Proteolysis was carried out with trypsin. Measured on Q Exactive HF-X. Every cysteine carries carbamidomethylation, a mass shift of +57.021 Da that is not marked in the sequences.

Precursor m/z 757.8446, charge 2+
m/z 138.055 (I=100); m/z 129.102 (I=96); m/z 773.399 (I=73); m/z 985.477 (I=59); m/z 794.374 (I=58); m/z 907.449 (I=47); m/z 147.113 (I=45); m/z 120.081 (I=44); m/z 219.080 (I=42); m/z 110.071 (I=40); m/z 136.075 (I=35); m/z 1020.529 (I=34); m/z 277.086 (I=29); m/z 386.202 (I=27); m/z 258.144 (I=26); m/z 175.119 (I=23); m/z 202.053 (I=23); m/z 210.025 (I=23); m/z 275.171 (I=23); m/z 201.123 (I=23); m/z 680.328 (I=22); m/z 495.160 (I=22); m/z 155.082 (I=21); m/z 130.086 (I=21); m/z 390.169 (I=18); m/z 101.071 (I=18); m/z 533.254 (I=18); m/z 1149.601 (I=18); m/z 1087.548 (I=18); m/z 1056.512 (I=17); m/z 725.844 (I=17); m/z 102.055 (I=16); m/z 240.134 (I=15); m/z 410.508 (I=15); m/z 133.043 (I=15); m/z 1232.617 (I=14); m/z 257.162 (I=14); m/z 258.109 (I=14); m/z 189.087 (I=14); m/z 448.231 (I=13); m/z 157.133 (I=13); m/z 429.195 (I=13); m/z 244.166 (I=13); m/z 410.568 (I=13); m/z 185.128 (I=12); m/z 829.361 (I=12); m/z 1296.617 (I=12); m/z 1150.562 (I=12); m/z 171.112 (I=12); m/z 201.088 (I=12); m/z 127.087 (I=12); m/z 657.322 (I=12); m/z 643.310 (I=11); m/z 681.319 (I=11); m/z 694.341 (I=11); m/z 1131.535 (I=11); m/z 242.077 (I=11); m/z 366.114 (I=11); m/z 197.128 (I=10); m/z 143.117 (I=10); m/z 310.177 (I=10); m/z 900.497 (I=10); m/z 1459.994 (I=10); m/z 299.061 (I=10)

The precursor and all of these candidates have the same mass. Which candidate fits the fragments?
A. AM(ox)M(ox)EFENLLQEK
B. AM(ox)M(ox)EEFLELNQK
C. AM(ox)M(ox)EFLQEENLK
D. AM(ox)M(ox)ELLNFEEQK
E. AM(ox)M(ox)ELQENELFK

D - AM(ox)M(ox)ELLNFEEQK. How many b and y ions does each candidate match? 7 for A, 8 for B, 7 for C, 12 for D and 8 for E.

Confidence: 0.99
Peak annotations: 147.11 y1; 275.17 y2; 533.25 y4; 680.33 y5; 794.37 y6; 907.45 y7; 1020.53 y8; 1149.60 y9; 1296.62 y10; 219.08 b2; 366.11 b3; 495.16 b4; 129.10 y1-H2O; 130.09 y1-NH3; 257.16 y2-H2O; 258.14 y2-NH3; 386.20 y3-H2O; 1232.62 y10-CH4SO; 155.08 b2-CH4SO; 725.84 precursor-CH4SO²⁺; 390.17 internal M(ox)EL; 101.07 imm. Q; 102.06 imm. E; 120.08 imm. F